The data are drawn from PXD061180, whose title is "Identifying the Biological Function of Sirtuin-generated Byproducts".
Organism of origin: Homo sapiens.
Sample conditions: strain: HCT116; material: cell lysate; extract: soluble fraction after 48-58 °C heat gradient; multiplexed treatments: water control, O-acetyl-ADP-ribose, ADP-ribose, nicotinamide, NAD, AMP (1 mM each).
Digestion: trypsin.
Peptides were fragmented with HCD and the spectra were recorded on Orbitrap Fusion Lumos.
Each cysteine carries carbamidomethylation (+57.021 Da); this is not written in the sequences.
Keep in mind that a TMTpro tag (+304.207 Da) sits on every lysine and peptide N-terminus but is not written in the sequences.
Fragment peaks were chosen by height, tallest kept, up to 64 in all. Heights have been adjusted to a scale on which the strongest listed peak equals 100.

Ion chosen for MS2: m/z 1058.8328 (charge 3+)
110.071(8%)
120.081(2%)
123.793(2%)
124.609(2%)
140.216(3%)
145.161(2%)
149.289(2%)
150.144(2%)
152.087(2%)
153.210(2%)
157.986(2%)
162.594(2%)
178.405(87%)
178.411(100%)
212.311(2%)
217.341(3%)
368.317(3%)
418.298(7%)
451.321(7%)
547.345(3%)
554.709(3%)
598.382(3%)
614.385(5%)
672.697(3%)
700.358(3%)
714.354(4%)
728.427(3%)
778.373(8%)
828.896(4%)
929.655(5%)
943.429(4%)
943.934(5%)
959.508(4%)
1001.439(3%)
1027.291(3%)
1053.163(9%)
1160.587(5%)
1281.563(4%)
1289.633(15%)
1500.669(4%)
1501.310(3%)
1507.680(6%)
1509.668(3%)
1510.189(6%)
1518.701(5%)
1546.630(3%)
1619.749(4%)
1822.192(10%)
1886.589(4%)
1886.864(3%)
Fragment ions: H immonium = 110.071 | F immonium = 120.081 | b(1) = 418.298 | y(1) = 451.321 | b(2) = 547.345 | y(2) = 614.385 | y(3) = 728.427 | b(10)^2+ = 778.373 | b(11)^2+ = 828.896 | b(14)^2+ = 943.429 | b(14)^2+ isotope = 943.934 | y(6) = 959.508 | precursor-17^3+ = 1053.163 | y(9) = 1160.587 | b(8) = 1289.633 | y(13) = 1518.701 | y(14) = 1619.749
Possible identities:
1. LEFFGFEDHETGGDEGGSGSSNYK (confidence 90%)
Mods: only the fixed ones; Molecular formula: C127[13C]14H202N30[15N]4O49; Bonds covered: 11 of 23; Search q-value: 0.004; From protein: Wings apart-like protein homolog (WAPL, Q7Z5K2); Species: Homo sapiens; Precursor neutral mass: 3173.477 Da